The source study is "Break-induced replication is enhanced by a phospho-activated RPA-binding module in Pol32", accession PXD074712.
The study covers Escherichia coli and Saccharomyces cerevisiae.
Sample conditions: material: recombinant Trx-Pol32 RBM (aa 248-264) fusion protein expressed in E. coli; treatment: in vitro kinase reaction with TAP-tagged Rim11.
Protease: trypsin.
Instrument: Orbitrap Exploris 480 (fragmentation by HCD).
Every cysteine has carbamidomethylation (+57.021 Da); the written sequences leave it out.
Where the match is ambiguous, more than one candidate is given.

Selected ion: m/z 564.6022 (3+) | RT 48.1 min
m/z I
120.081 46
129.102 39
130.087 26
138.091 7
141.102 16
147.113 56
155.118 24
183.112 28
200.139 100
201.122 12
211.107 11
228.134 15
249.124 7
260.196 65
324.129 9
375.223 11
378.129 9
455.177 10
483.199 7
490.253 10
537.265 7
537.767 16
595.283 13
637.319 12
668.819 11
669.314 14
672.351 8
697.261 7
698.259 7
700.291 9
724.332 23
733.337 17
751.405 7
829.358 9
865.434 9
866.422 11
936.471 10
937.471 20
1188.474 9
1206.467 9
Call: NLEFDHADIFDDLK (prob. 0.99)
Modified residues: none; Elemental formula: C76H110N18O26; Calculated monoisotopic mass: 1690.7839 Da; Cleavages seen: 9 of 13; Taxon: Escherichia coli; Neutral mass: 1690.785 Da
Fragment assignments:
- 147.113: y_1
- 260.196: y_2
- 375.223: y_3
- 490.253: y_4
- 637.319: y_5
- 865.434: y_7
- 936.471: y_8
- 537.265: y_9²⁺
- 228.134: b_2
- 129.102: y_1-H2O
- 130.087: y_1-NH3
- 211.107: b_2-NH3
- 200.139: a_2
- 324.129: int DHA
- 378.129: int FDD
- 120.081: imm(F)